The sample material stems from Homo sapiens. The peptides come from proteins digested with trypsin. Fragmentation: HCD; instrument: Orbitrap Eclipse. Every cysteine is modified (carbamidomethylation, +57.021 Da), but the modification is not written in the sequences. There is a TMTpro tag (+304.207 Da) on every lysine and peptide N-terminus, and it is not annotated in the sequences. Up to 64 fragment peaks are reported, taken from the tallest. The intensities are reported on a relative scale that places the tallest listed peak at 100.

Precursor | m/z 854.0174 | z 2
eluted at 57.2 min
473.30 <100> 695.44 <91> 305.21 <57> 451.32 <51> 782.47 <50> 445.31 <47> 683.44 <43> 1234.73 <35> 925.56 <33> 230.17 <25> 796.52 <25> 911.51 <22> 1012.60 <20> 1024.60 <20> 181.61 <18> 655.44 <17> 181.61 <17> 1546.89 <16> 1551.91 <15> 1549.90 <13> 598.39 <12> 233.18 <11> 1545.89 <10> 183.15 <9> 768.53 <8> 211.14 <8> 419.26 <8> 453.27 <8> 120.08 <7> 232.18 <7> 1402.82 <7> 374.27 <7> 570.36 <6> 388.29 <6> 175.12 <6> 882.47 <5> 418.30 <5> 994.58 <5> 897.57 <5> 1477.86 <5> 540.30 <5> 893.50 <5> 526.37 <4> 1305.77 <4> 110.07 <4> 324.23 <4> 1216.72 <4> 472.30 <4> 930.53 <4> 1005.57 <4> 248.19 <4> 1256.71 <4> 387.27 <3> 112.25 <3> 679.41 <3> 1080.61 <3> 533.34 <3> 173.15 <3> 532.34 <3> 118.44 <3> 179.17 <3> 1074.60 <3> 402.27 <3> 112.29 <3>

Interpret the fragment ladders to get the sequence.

The precursor has m/z 854.0174 and charge 2+, which gives a neutral mass of 1706.020 Da.

Series: y; read from: C-terminus; start: water plus a proton (19.018):
y1 451.32: +432.30 = K(+304.21)
y2 598.39: +147.07 = F
y3 695.44: +97.05 = P
y4 782.47: +87.03 = S
y5 911.51: +129.04 = E
y6 1024.60: +113.09 = L/I
y8 1234.73: +210.13 = maybe L/I + P; order not shown
y9 1305.77: +71.04 = A
The gap from the last y ion to the whole peptide (MH+) is 401.26, which corresponds to P with the terminal +304.21

b series | from N-terminus | start H+ (1.007):
b1 402.27: +401.26 = P with the terminal +304.21
b2 473.30: +71.03 = A
b3 570.36: +97.06 = P
b4 683.44: +113.08 = L/I
b5 796.52: +113.08 = L/I
b6 925.56: +129.04 = E
b7 1012.60: +87.04 = S
b9 1256.71: +244.11 = maybe F + P, or L/I + M; order not shown
MH+ minus water minus the last b ion: 432.31 = K(+304.21)

This spectrum was matched to PAPLLESPFK, which has a computed mass of 1706.026 Da. The mass differences alone cannot distinguish L from I.

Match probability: 99%
Ion assignments:
- y1 +K, 451.32
- y2 +F, 598.39
- y3 +P, 695.44
- y4 +S, 782.47
- y5 +E, 911.51
- y6 +L, 1024.60
- y8 +PL, 1234.73
- y9 +A, 1305.77
- b1 +P, 402.27
- b2 +A, 473.30
- b3 +P, 570.36
- b4 +L, 683.44
- b5 +L, 796.52
- b6 +E, 925.56
- b7 +S, 1012.60
- b9 +PF, 1256.71
- y5-H2O, 893.50
- y8-H2O, 1216.72
- b7-H2O, 994.58
- a1, 374.27
- a2, 445.31
- a4, 655.44
- a5, 768.53
- a6, 897.57
- int(PL-CO), 183.15
- int(PL), 211.14
- int(PLL), 324.23
- int(PLLE), 453.27
- int(PLLES), 540.30
- F immonium, 120.08
- whole tag, 305.21